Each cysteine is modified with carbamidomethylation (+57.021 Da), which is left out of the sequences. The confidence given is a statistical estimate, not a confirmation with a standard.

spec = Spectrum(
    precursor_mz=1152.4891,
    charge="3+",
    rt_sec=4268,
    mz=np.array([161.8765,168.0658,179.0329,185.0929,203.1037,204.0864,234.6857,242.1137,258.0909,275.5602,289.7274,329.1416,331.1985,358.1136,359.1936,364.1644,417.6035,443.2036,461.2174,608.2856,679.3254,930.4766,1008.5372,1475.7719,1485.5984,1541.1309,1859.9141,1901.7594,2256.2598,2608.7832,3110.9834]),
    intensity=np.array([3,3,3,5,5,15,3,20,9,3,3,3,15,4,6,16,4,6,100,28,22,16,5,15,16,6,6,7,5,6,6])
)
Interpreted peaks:
364.1644 → y3 +CGK
461.2174 → y4 +P
608.2856 → y5 +F
679.3254 → y6 +A
203.1037 → b2 +TT
359.1936 → b4 +GV
185.0929 → b2-H2O
242.1137 → b3-H2O
331.1985 → a4
258.0909 → int(PC)
Possible identities:
1. TTGVQCSCAEGYQLDEDGKTCSETVAFPCGK - 60%
Observed mass: 3454.445 Da

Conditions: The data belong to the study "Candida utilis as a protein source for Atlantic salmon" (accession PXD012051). Sample species: Salmo salar. Sample details: material: blood plasma. Digestion of the proteins employed trypsin. Tandem mass spectra were obtained on Q Exactive.